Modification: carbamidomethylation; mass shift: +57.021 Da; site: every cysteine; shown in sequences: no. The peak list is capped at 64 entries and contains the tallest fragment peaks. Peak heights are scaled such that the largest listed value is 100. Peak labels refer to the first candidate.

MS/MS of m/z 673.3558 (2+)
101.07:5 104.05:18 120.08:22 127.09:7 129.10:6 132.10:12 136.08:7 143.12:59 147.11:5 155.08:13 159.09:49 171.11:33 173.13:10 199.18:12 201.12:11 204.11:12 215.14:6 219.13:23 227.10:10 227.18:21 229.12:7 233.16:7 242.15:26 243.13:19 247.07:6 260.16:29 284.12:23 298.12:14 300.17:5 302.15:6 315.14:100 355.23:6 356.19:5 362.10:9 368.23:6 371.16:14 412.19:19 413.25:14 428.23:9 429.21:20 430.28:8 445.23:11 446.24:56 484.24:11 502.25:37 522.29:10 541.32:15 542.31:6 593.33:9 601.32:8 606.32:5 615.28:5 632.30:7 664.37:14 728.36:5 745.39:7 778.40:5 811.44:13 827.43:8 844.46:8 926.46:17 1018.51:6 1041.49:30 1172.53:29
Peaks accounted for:
132.10 y1
219.13 y2
445.23 y4
502.25 y5
601.32 y6
632.30 b5
745.39 b6
844.46 b7
201.12 y2-H2O
484.24 y5-H2O
615.28 b5-NH3
728.36 b6-NH3
827.43 b7-NH3
233.16 a2
101.07 imm Q
120.08 imm F
Interpretation: LFENQLVGPESI - 0.98
PTMs: none | Mass error: +3.4 ppm | Share of listed intensity explained: 18% | Bond coverage: 6 of 11 | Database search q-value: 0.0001 | Protein: Adipocyte plasma membrane-associated protein (APMAP, Q9HDC9) | Protein positions: 94-105 | Taxon: Homo sapiens | Measured neutral mass: 1344.697 Da | Order taken from the database: L1-Q5, P9-E10

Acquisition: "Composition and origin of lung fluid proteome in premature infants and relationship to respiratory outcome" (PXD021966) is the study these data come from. Sample organism: Homo sapiens. The sample: material: tracheal aspirate; clinical group: intubated premature infant with lung injury. Proteolysis was carried out with trypsin. Mass spectrometer: Q Exactive. Fragmentation method: HCD.